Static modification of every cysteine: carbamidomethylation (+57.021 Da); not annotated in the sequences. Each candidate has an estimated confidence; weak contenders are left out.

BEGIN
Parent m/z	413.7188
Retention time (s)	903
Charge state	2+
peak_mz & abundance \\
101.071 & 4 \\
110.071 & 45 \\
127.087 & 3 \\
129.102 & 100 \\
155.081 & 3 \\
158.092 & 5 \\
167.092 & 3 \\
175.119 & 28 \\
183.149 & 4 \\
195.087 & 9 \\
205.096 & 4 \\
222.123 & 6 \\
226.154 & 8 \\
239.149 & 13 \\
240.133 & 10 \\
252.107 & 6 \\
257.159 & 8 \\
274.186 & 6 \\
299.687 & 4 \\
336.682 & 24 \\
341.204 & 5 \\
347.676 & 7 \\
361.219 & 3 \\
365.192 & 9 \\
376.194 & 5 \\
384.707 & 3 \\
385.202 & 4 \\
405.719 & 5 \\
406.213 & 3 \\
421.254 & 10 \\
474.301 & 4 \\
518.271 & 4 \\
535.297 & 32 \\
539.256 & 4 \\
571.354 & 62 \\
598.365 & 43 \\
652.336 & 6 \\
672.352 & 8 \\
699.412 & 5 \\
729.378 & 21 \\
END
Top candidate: PGHNFVR, probability 99%
Modified residues: none | Molecular formula: C37H55N13O9 | Theoretical neutral mass: 825.4246 Da | Mass error: -1.8 ppm | Bond coverage: 6 of 6 | Protein: Protein YIPF2 (YIPF2, Q9BWQ6) | Residues: 106-112 | Species: Homo sapiens | Neutral mass: 825.423 Da
Labelled peaks: 110.07 -> imm H, 535.30 -> y4, 175.12 -> y1, 336.68 -> y5(2+), 729.38 -> y6, 421.25 -> y3, 365.19 -> y6(2+), 672.35 -> y5, 257.16 -> y2-NH3, 274.19 -> y2, 158.09 -> y1-NH3, 518.27 -> y4-NH3, 127.09 -> a2, 155.08 -> b2

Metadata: Biological source: Homo sapiens. Conditions of this sample: run type: fraction series; strain: MHCC97H; material: cells; health: hepatocellular carcinoma; method: Q Exactive, data-dependent LC-MS/MS. The method of fragmentation was HCD.